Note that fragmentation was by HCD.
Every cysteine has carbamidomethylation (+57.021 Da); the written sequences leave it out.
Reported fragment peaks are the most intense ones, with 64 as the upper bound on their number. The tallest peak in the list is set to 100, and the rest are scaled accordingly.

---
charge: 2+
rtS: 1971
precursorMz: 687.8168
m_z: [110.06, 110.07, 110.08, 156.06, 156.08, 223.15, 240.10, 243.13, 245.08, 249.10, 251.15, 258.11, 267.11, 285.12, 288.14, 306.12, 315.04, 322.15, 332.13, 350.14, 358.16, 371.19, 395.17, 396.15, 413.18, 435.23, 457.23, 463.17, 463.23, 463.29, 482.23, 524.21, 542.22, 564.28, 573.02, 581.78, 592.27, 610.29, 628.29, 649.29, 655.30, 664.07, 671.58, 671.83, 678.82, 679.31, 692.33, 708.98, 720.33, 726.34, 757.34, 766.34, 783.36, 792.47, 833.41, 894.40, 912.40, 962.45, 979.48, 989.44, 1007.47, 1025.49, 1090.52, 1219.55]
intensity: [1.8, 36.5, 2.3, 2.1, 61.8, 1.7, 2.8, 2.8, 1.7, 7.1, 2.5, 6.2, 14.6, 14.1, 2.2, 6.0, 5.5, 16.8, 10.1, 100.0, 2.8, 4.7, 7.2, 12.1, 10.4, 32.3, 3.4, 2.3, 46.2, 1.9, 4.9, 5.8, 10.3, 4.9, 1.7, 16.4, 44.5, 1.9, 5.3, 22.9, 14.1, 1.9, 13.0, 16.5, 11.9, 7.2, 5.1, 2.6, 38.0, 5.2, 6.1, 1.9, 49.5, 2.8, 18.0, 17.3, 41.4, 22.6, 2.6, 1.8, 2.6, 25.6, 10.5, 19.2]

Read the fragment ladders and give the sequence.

The precursor at m/z 687.8168 with charge 2+ has a neutral mass of 1373.619 Da.

y ladder from the C-terminus, baseline water + proton = 19.018:
y1 156.08: +137.06 = H
y2 285.12: +129.04 = E
y3 413.18: +128.06 = Q
y4 542.22: +129.04 = E
y5 655.30: +113.08 = L/I
y6 726.34: +71.04 = A
y7 783.36: +57.02 = G
y8 912.40: +129.04 = E
y9 1025.49: +113.09 = L/I
From the last y ion to the whole peptide (MH+): 349.14 = a gap that may be W + Y (this step gives no order)

Start at 1.007 (a proton) and follow the b series from the N-terminus:
b? 350.14: +349.13 = a gap that may be W + Y (this step gives no order)
b? 463.23: +113.09 = L/I
b? 592.27: +129.04 = E
b? 649.29: +57.02 = G
b? 720.33: +71.04 = A
b? 833.41: +113.08 = L/I
b? 962.45: +129.04 = E
b? 1090.52: +128.07 = Q
b? 1219.55: +129.03 = E
Subtracting water and the last b ion from MH+: 137.07 = H

That gives [gap 349.13]LEGALEQEH; these steps do not settle the rest. Leu and Ile weigh the same, so both are written L.

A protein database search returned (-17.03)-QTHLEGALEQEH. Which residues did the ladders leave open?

The gap of 349.13 is (-17.03)-QTH, calculated 349.139.
The whole peptide comes to 1373.621 Da, against 1373.619 measured.

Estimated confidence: 99%
Interpreted peaks: 110.07 = imm H | 156.08 = y1 | 223.15 = internal-HL-CO | 240.10 = internal-EQ-H2O | 243.13 = internal-LE | 251.15 = internal-HL | 258.11 = internal-EQ | 267.11 = y2-H2O | 285.12 = y2 | 322.15 = a3 | 332.13 = b3-H2O | 350.14 = b3 | 371.19 = internal-LEQ | 395.17 = y3-H2O | 396.15 = y3-NH3 | 413.18 = y3 | 435.23 = a4 | 463.23 = b4 | 524.21 = y4-H2O | 542.22 = y4 | 564.28 = a5 | 581.78 = y10++ | 592.27 = b5 | 610.29 = b11++ | 649.29 = b6 | 655.30 = y5 | 692.33 = a7 | 720.33 = b7 | 726.34 = y6 | 766.34 = y7-NH3 | 783.36 = y7 | 833.41 = b8 | 894.40 = y8-H2O | 912.40 = y8 | 962.45 = b9 | 1007.47 = y9-H2O | 1025.49 = y9 | 1090.52 = b10 | 1219.55 = b11